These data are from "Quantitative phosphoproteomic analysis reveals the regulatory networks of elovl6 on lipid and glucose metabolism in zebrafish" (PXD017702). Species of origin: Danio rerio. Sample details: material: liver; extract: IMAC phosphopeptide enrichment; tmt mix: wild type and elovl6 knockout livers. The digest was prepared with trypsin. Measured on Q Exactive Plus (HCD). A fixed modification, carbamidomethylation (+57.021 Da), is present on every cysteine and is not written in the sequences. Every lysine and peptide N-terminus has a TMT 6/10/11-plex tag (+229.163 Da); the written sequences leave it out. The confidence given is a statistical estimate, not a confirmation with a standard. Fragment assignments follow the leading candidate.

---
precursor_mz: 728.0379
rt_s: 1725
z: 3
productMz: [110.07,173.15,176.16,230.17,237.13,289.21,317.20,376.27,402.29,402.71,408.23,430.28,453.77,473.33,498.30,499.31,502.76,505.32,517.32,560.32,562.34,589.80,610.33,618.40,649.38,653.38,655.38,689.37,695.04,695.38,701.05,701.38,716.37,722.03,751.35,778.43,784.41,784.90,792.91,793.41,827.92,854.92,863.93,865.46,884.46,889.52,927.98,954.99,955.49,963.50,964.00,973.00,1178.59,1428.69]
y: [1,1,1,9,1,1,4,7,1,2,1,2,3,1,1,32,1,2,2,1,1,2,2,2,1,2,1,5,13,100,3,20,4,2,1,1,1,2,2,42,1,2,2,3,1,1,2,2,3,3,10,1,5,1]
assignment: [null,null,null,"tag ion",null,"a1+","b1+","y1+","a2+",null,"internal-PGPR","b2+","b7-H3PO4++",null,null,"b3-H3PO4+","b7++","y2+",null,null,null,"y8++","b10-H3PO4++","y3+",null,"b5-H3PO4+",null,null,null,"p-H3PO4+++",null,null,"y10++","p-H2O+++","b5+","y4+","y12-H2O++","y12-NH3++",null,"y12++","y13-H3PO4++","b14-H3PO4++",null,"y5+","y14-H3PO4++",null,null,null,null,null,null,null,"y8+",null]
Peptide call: SIS[Phospho]PGPRPSESCLEK 99%
Modified residues: phosphorylation on S3
Intensity explained: 74%
Protein match: Eukaryotic translation initiation factor 4 gamma 3 isoform X1 (eif4g3a, A0A8M3BDQ6)
Protein positions: 420-434